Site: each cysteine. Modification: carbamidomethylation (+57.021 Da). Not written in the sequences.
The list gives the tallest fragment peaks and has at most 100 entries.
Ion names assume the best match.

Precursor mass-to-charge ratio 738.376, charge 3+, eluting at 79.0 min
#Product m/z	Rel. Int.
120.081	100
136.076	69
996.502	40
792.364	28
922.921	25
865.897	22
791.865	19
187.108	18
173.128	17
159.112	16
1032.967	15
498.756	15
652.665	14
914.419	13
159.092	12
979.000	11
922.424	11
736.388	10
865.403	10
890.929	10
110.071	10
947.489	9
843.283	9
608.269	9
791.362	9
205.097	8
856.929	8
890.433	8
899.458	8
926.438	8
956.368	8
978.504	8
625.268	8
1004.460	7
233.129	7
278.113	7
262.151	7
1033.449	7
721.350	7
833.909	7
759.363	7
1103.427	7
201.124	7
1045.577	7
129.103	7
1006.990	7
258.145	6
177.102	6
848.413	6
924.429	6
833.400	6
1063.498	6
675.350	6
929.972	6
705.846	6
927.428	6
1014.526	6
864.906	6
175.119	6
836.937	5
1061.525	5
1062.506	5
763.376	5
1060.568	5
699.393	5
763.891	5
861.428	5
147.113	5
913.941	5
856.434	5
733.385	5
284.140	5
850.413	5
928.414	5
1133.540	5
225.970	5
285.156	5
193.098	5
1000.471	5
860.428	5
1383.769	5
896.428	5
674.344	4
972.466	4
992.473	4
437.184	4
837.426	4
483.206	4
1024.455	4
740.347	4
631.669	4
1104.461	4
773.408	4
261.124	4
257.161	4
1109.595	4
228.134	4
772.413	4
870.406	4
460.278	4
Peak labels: y(1) +K = 147.11; y(5) = 733.39; y(6) +D = 848.41; y(7) +V = 947.49; y(8) +L = 1060.57; y(11) +PLL = 1383.77; y(12)^2+ +C = 772.41; y(13)^2+ +E = 836.94; y(14)^2+ +W = 929.97; y(15)^2+ +P = 978.50; b(2) +SV = 187.11; b(3) +A = 258.15; y(1)-H2O = 129.10; y(12)-NH3^2+ = 763.89; a(2) = 159.11; immonium W = 159.09; y(15)^2+ M+1 = 979.00
Potential peptides:
1. SVAPWECPLLLVDM(ox)WRPK	90%
Modified residues: oxidation on M14 | Chemical formula: C102H157N25O26S2 | Calculated mass: 2212.1173 Da | Explained intensity: 14% | Backbone bonds with an ion: 11 of 17 | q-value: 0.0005 | Neutral mass: 2212.106 Da

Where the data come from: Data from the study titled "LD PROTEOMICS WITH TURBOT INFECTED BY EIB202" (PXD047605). Organism of origin: Scophthalmus maximus. Conditions of this sample: material: liver lipid droplets; time: 48 hours post-injection; treatment: PBS injection (control). The proteins underwent trypsin digestion. Fragmentation: HCD; instrument: Q Exactive HF.